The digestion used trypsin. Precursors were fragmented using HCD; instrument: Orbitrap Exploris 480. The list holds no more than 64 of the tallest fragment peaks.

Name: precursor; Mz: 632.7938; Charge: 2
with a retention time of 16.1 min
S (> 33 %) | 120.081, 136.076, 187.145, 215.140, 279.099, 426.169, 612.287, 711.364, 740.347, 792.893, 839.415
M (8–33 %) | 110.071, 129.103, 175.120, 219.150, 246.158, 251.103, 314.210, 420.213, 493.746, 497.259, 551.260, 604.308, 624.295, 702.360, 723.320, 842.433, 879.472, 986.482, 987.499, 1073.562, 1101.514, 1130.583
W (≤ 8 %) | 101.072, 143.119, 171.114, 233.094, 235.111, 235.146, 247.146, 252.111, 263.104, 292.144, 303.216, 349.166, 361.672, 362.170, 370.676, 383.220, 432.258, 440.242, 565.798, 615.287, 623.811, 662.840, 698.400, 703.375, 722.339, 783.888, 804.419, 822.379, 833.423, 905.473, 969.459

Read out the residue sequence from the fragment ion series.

The precursor ion at m/z 632.7938 carries charge 2+, so its neutral mass is 1263.573 Da.

y ions, from the C-terminus, starting at water plus a proton (19.018):
y1 175.120: +156.102 = R
y2 246.158: +71.038 = A
y3 383.220: +137.062 = H
y4 497.259: +114.039 = N
y5 612.287: +115.028 = D
y6 740.347: +128.060 = Q
y7 839.415: +99.068 = V
y8 986.482: +147.067 = F
y9 1101.514: +115.032 = D
Step from the last y ion to MH+: 163.07 = Y

We read the b series from the N-terminus, starting from a proton (1.007):
b2 279.099: +278.092 = possibly D + Y, or F + M, or M + M(+15.99)
b3 426.169: +147.070 = F

The match is the peptide YDFVQDNHAR. Its calculated mass is 1263.563 Da.

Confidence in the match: 99%
Matched peaks: 101.072 imm(Q), 110.071 imm(H), 120.081 imm(F), 136.076 imm(Y), 175.120 y1, 219.150 int(FV-CO), 235.111 int(DF-CO), 246.158 y2, 247.146 int(FV), 251.103 a2, 252.111 int(NH), 263.104 int(DF), 279.099 b2, 361.672 y6-H2O++, 362.170 int(DFV), 370.676 y6++, 383.220 y3, 420.213 y7++, 426.169 b3, 493.746 y8++, 497.259 y4, 551.260 y9++, 612.287 y5, 722.339 y6-H2O, 723.320 y6-NH3, 740.347 y6, 839.415 y7, 969.459 y8-NH3, 986.482 y8, 1101.514 y9
Probably co-isolated: TLVYPGHGPATTVGDEKR [z=3] - 215.140 b2, 303.216 y2, 314.210 b3, 432.258 y3, 604.308 y5, 703.375 y6, 905.473 y8, 1073.562 y10, 1130.583 y11